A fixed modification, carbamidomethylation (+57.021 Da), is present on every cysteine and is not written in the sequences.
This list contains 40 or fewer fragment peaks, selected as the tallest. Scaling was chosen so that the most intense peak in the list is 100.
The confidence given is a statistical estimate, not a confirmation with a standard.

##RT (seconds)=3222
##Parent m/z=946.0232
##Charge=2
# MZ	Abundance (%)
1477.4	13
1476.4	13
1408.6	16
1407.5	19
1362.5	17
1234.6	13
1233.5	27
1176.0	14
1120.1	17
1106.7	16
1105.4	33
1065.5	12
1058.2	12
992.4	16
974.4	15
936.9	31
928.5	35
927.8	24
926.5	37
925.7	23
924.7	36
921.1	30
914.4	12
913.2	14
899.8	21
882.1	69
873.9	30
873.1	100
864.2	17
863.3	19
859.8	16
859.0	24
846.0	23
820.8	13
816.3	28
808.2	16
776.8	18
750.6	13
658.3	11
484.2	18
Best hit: LSSQIEKLEHEISHLK (confidence 0.99)
Modifications: none
Elemental formula: C83H139N23O27
Calculated mass: 1890.0211 Da
Precursor mass error: +5.7 ppm
Bonds covered: 9 of 15
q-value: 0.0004
Source protein: Nucleoprotein TPR (TPR, P12270)
Protein positions: 837-852
Taxon: Homo sapiens
Observed mass: 1890.032 Da
Interpreted peaks:
y4 484.2
b6 658.3
b14++ 816.3
y14++ 846.0
y7 863.3
b15++ 873.1
precursor-H2O++ 936.9
y8-H2O 974.4
y8 992.4
y9 1105.4
y10 1233.5
y10 isotope 1234.6
y11 1362.5
b12 1407.5
b12 isotope 1408.6

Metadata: Sample from Homo sapiens. The sample: material: cultured cells; health: colorectal cancer; mixed cell lines: SW480 (non-metastatic) and SW620 (metastatic). Proteolytic enzyme: trypsin. Run on LTQ Orbitrap Velos. Fragment tolerance: 0.5 m/z.